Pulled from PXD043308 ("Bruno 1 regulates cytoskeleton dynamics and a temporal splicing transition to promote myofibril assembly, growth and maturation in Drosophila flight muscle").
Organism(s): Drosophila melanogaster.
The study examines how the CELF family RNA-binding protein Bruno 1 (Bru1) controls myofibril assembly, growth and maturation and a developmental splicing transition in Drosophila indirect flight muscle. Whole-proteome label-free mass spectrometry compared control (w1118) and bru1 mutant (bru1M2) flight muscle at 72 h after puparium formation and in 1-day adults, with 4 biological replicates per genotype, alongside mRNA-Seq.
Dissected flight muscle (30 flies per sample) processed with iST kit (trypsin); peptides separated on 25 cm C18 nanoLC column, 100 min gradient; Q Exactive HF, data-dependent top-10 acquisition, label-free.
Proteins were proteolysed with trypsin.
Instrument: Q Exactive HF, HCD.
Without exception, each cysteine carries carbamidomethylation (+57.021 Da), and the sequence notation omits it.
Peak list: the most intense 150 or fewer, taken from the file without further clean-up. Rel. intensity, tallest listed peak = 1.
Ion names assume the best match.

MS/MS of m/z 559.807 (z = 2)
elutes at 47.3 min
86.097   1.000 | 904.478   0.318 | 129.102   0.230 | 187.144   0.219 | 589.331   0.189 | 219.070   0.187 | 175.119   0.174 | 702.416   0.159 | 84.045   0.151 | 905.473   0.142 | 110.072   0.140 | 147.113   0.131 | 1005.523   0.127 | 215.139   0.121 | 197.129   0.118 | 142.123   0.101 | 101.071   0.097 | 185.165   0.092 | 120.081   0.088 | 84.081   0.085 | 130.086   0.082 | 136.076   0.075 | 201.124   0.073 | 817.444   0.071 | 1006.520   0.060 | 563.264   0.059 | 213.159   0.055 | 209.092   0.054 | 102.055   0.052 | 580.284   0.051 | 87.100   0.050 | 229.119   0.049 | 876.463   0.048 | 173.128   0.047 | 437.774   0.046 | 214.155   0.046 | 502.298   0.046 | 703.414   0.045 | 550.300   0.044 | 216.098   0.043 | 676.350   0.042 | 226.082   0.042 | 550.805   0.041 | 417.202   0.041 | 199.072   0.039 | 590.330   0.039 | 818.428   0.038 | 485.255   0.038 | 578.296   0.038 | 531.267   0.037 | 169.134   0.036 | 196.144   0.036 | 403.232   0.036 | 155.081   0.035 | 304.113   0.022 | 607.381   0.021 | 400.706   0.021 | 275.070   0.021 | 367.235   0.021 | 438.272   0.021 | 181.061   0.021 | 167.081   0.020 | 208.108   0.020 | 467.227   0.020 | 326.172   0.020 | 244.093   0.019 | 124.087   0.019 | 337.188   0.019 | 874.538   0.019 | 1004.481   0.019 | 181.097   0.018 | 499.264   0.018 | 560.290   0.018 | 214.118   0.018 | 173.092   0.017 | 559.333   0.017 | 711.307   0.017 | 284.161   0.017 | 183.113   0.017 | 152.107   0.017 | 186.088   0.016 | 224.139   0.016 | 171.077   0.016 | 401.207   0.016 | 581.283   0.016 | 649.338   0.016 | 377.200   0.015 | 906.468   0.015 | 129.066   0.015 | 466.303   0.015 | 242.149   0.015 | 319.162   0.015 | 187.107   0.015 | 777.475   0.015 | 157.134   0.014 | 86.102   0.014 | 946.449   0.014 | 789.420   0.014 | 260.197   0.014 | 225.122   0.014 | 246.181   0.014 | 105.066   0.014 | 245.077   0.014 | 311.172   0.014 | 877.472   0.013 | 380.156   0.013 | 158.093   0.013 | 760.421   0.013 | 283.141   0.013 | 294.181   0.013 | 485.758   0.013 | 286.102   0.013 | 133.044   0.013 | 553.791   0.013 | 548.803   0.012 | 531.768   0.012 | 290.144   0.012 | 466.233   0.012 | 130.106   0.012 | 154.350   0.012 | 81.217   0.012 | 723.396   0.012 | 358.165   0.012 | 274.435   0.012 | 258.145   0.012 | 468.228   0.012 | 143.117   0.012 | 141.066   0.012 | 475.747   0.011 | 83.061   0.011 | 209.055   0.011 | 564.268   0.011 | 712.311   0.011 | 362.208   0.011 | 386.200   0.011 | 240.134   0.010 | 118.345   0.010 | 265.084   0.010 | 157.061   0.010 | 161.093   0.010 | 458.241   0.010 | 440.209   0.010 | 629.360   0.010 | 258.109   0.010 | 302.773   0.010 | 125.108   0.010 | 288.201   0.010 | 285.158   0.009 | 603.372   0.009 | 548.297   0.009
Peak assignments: 175.119 y1; 290.144 y2; 403.232 y3; 502.298 y4; 589.331 y5; 702.416 y6; 817.444 y7; 904.478 y8; 1005.523 y9; 215.139 b2; 417.202 b4; 158.093 y1-NH3; 386.200 y3-NH3; 400.706 y7-NH3++; 197.129 b2-H2O; 284.161 b3-H2O; 187.144 a2; 173.128 int LS-CO; 183.113 int LS-H2O; 185.165 int VI-CO; 187.107 int SV; 201.124 int LS; 213.159 int VI; 229.119 int DL; 286.102 int TSD-H2O; 304.113 int TSD; 86.097 imm(L/I); 87.100 imm(L/I) isotope; 401.207 y7-NH3++ isotope; 590.330 y5 isotope; 703.414 y6 isotope; 1006.520 y9 isotope
Plausible peptides:
1. ITSDLSVIDR, 0.99
Modified residues: none
Chemical formula: C47H83N13O18
Calculated monoisotopic mass: 1117.5979 Da
Matched intensity: 48%
Cleavages seen: 9 of 9
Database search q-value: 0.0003
Measured neutral mass: 1117.599 Da